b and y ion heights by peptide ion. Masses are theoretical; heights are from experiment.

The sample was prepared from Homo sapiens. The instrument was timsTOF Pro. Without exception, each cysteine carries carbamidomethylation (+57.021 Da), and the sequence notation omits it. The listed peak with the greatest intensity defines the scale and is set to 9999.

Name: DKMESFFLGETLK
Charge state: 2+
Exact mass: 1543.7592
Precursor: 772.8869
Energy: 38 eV
[1301.645, 857] [y11]
[954.529, 2856] [y8]
[885.381, 2571] [b7]
[807.461, 952] [y7]
[547.309, 9999] [y5]
[375.170, 4284] [b3]

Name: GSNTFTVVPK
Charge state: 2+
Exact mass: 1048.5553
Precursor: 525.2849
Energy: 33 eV
[905.509, 8212] [y8]
[791.466, 9999] [y7]
[707.336, 5624] [b7]
[690.419, 8212] [y6]
[543.350, 7143] [y5]
[244.166, 5893] [y2]

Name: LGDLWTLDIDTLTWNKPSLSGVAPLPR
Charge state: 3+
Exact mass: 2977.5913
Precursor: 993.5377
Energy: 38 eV
[1290.695, 1428] [y23^2]
[1197.655, 6928] [y22^2]
[1147.131, 6069] [y21^2]
[1142.573, 4357] [b10]
[1090.589, 2214] [y20^2]
[976.534, 6713] [y18^2]
[943.488, 4570] [b16^2]
[919.020, 4357] [y17^2]
[914.462, 2571] [b8]
[868.496, 2715] [y16^2]
[799.435, 3642] [b7]
[796.468, 5141] [y8]
[709.436, 4428] [y7]
[686.351, 3000] [b6]
[668.391, 6284] [y13^2]
[585.303, 3999] [b5]
[553.346, 7714] [y5]
[482.309, 3999] [y4]
[399.224, 7641] [b4]
[286.140, 9999] [b3]

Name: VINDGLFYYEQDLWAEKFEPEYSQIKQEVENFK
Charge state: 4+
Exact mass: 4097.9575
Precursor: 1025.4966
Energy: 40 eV
[1265.118, 6396] [y20^2]
[1172.079, 1396] [y19^2]
[1136.560, 2353] [y18^2]
[1134.615, 1471] [y9]
[1085.530, 3969] [b9]
[1072.039, 4338] [y17^2]
[1043.002, 8749] [b17^2]
[934.457, 4926] [y15^2]
[765.378, 4484] [y6]
[759.404, 5810] [b7]
[636.335, 3750] [y5]
[612.335, 9779] [b6]
[499.251, 9999] [b5]
[442.230, 5663] [b4]
[327.203, 8012] [b3]

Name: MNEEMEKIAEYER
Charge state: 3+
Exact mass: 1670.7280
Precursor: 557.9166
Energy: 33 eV
[1205.518, 782] [b10]
[1168.567, 3740] [y9]
[1037.526, 7738] [y8]
[908.484, 1651] [y7]
[780.389, 8520] [y6]
[667.305, 9999] [y5]
[649.308, 5825] [y10^2]
[596.267, 6523] [y4]
[467.225, 4260] [y3]

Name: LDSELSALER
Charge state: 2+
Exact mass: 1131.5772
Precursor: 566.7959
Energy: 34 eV
[1019.500, 6440] [y9]
[904.473, 5761] [y8]
[817.441, 3813] [y7]
[688.399, 6777] [y6]
[645.309, 3899] [b6]
[575.315, 6611] [y5]
[445.193, 3899] [b4]
[417.246, 4746] [y3]
[229.118, 9999] [b2]